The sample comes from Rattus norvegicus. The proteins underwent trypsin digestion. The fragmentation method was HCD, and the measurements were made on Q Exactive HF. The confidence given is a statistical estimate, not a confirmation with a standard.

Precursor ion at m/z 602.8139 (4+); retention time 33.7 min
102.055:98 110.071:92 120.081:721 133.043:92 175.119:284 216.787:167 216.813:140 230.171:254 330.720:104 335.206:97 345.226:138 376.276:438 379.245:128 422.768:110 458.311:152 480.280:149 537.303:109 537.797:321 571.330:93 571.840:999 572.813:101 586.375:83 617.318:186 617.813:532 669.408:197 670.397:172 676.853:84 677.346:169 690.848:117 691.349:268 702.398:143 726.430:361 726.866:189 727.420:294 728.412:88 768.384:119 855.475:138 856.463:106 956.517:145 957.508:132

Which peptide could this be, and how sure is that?
(tmt)-AADK(tmt)DN(deam)C(cam)FATEGPNLVAR, probability 95%

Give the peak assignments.
immonium E: 102.055
immonium F: 120.081
immonium C(cam): 133.043
y1: 175.119
tag ion: 230.171
y6 2+: 335.206
y3: 345.226
b4 2+: 422.768
y4: 458.311
b5 2+: 480.280
b6 2+: 537.797
b7 2+: 617.813
y6: 669.408
b8 2+: 691.349
y7: 726.430
b9 2+: 726.866
b10-H2O 2+: 768.384
y8: 855.475
y9: 956.517

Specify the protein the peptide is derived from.
Albumin (Alb, P02770), residues 585 to 602.

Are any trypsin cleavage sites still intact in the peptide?
1, located after K4.

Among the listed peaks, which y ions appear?
y1, y3, y4, y6, y7, y8 and y9.